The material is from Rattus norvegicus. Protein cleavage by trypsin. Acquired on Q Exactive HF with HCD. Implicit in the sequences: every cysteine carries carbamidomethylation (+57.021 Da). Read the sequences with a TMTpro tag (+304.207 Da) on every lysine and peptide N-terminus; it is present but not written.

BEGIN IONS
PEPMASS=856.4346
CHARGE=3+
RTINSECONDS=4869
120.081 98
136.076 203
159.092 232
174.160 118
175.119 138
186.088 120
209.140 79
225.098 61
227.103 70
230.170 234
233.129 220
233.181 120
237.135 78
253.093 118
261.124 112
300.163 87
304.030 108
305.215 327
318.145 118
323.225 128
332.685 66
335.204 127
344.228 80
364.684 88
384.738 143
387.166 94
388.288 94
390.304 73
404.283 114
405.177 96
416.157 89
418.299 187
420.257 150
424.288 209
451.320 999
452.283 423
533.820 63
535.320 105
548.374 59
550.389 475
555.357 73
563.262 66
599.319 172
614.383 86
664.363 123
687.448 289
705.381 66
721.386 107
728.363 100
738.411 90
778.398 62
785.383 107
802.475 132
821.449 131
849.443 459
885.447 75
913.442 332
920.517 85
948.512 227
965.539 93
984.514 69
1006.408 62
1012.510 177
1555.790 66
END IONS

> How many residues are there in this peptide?
It has 16 residues.

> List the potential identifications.
FM(ox)EGQVPYGSWYDHVK (99%)

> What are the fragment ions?
imm. F at 120.081, imm. Y at 136.076, imm. W at 159.092, internal GQ at 186.088, internal HV-CO at 209.140, internal DH-CO at 225.098, internal PY-CO at 233.129, internal HV at 237.135, internal DH at 253.093, internal PY at 261.124, whole tag at 305.215, internal PYG at 318.145, y3(2+) at 344.228, internal PYGS at 405.177, internal YDH at 416.157, a1 at 424.288, y1 at 451.320, b1 at 452.283, b2-CH4SO at 535.320, y2 at 550.389, b2 at 599.319, b3-CH4SO at 664.363, y3 at 687.448, b4-CH4SO at 721.386, b3 at 728.363, y10(2+) at 778.398, b4 at 785.383, y4 at 802.475, b5-CH4SO at 849.443, a5 at 885.447, b5 at 913.442, y5-NH3 at 948.512, y5 at 965.539, a6 at 984.514, b6 at 1012.510, y10 at 1555.790

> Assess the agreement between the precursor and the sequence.
From the calculated m/z, 856.4343, an error of +0.3 ppm follows.